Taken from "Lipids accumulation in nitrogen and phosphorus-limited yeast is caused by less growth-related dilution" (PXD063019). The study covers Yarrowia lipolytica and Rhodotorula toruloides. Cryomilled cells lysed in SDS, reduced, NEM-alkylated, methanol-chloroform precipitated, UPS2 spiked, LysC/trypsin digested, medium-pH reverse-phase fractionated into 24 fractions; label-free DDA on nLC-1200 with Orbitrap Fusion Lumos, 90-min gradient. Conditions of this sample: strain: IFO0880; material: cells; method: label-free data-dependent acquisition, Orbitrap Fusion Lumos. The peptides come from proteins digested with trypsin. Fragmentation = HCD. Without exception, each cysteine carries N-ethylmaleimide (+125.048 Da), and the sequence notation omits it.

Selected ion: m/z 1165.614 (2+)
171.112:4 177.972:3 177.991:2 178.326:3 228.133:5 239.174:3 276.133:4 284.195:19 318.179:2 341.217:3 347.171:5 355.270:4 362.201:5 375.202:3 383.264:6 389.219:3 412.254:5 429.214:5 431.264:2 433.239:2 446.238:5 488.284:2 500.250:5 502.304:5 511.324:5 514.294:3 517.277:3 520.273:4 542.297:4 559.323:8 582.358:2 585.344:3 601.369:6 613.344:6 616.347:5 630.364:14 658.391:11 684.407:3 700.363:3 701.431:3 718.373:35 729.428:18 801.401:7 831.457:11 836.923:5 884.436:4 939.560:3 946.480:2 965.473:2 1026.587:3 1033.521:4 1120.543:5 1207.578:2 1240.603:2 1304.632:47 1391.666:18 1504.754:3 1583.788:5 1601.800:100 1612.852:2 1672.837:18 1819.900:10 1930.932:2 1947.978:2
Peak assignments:
m/z 362.201: y3 +SQK
m/z 433.239: y4 +A
m/z 520.273: y5 +S
m/z 718.373: y7 +PT
m/z 831.457: y8 +L
m/z 946.480: y9 +D
m/z 1033.521: y10 +S
m/z 1120.543: y11 +S
m/z 1207.578: y12 +S
m/z 1304.632: y13 +P
m/z 1391.666: y14 +S
m/z 1504.754: y15 +L
m/z 1601.800: y16 +P
m/z 801.401: y16++
m/z 1672.837: y17 +A
m/z 836.923: y17++
m/z 1819.900: y18 +F
m/z 1947.978: y19 +Q
m/z 171.112: b2 +VA
m/z 284.195: b3 +L
m/z 383.264: b4 +V
m/z 511.324: b5 +Q
m/z 658.391: b6 +F
m/z 729.428: b7 +A
m/z 939.560: b9 +PL
m/z 1026.587: b10 +S
m/z 1612.852: b16
m/z 700.363: y7-H2O
m/z 1583.788: y16-H2O
m/z 1930.932: y19-NH3
m/z 965.473: y19-H2O++
m/z 355.270: a4
m/z 701.431: a7
m/z 228.133: VQ internal
m/z 276.133: QF internal
m/z 341.217: LVQ internal
m/z 347.171: QFA internal
m/z 375.202: VQF internal
m/z 412.254: ALVQ internal
m/z 446.238: VQFA internal
m/z 488.284: LVQF internal
Top hit: VALVQFAPLSPSSSDLPTSASQK (confidence 0.99)
Modified residues: none | Share of listed intensity explained: 81% | Bond coverage: 18 of 22 | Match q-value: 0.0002 | Neutral mass: 2329.213 Da | Residues the ladder does not order: V1-A2, P17-T18, S21-K23